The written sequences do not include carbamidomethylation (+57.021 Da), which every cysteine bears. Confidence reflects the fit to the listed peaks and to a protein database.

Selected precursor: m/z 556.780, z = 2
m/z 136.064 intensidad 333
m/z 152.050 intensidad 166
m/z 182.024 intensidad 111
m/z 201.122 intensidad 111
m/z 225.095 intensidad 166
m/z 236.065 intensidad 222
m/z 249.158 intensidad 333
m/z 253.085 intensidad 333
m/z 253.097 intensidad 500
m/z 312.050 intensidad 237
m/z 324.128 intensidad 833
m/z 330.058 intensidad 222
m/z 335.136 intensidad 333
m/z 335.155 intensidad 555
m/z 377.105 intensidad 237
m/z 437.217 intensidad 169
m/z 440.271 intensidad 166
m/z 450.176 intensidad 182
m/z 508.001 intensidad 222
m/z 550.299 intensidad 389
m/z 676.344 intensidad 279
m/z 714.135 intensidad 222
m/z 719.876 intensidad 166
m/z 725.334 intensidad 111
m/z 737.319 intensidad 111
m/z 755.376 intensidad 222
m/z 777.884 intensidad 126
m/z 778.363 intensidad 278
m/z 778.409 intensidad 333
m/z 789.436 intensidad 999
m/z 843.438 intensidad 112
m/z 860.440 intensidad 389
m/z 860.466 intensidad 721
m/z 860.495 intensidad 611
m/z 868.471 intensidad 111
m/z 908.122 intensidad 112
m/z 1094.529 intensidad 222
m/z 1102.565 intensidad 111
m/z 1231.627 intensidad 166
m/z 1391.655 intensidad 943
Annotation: y2 at 335.155; y3 at 450.176; y5 at 676.344; y6 at 789.436; y7 at 860.466; b2 at 253.097; b3 at 324.128; b4 at 437.217; b5 at 550.299; b7 at 778.409; y7-NH3 at 843.438; a2 at 225.095
Call: DHALLIDCR
Match probability: 0.99
Other possibilities: none found
Elemental formula: C46H77N15O15S
Monoisotopic mass: 1111.5444 Da
Explained intensity: 43%
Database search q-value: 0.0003

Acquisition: The sample comes from Escherichia coli. Experimental condition: extract: phosphopeptide enrichment. The peptides result from digestion with trypsin. Instrument used: TripleTOF 5600.